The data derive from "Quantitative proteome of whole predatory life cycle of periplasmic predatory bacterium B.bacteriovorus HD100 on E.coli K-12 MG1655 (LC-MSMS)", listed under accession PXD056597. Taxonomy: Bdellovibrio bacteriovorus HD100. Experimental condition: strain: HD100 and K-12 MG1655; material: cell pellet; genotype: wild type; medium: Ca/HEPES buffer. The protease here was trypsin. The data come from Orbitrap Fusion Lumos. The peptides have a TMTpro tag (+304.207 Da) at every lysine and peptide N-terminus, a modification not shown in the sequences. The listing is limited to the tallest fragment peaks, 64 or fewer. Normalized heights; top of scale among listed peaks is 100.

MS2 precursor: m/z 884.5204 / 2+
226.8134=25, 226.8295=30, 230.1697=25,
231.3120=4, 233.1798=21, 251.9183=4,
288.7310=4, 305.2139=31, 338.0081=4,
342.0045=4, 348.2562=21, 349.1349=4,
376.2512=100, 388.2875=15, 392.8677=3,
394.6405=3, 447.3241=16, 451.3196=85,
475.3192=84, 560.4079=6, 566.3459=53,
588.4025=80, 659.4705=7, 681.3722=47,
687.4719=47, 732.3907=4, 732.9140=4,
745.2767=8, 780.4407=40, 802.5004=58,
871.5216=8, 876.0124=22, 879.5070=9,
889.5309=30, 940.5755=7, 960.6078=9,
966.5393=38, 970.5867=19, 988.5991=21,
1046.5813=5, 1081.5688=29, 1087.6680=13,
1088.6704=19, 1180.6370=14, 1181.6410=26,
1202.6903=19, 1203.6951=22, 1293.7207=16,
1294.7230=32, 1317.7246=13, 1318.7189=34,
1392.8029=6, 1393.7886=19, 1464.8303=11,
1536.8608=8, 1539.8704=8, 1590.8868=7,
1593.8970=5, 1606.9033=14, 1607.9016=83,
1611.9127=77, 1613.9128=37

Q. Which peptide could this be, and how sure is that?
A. AVLVDSVVDDK 99%

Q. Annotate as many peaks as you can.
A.
  305.2139 cleaved tag
  348.2562 a1
  376.2512 b1
  447.3241 a2
  451.3196 y1
  475.3192 b2
  560.4079 a3
  566.3459 y2
  588.4025 b3
  681.3722 y3
  687.4719 b4
  780.4407 y4
  802.5004 b5
  871.5216 b6-H2O
  876.0124 p-NH3^2
  879.5070 y5
  889.5309 b6
  960.6078 a7
  966.5393 y6
  970.5867 b7-H2O
  988.5991 b7
  1081.5688 y7
  1087.6680 b8
  1180.6370 y8
  1202.6903 b9
  1203.6951 b9+i
  1293.7207 y9
  1317.7246 b10